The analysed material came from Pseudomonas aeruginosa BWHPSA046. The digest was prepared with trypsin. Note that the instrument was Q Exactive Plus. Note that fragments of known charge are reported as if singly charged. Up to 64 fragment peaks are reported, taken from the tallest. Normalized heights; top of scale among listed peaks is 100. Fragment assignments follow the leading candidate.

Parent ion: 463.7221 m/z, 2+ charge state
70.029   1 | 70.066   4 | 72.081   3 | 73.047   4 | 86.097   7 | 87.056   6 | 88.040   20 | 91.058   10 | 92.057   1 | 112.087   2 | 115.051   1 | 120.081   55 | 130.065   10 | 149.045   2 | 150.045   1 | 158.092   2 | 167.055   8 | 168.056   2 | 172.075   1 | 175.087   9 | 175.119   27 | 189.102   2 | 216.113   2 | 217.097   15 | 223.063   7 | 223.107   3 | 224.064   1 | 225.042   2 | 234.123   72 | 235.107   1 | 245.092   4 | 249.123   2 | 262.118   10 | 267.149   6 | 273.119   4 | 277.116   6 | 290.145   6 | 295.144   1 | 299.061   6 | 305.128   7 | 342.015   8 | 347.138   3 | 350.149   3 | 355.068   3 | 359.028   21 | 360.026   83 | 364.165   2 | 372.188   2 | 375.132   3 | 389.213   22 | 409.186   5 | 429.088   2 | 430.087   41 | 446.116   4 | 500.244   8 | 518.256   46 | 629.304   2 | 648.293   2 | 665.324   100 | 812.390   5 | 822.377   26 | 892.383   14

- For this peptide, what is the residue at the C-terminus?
  Arginine, symbol R.

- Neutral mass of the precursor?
  925.430 Da, where the mass equals 2 times (m/z − 1.00728).

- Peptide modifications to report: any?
  Modifications to report: none.

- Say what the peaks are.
  y5 at 665.324, a2 at 234.123, immonium F at 120.081, y4 at 518.256, y1 at 175.119, y3 at 389.213, immonium D at 88.040, b2 at 262.118, y4-18 at 500.244, a1 at 87.056, FF-28 internal at 267.149, y2 at 290.145, FE internal at 277.116, b3 at 409.186, y6 at 812.390, y2-17 at 273.119, b2-17 at 245.092, immonium V at 72.081, y5-17 at 648.293, y3-17 at 372.188, FE-28 internal at 249.123, y1-17 at 158.092, immonium R-17 at 112.087, FF internal at 295.144

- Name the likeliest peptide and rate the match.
  NFFEVDR
Estimated probability: 99%

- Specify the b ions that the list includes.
  b2 and b3.

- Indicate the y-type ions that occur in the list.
  y1, y2, y3, y4, y5 and y6.

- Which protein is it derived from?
  Pyruvate dehydrogenase E1 component (aceE, Q59637), residues 835 to 841.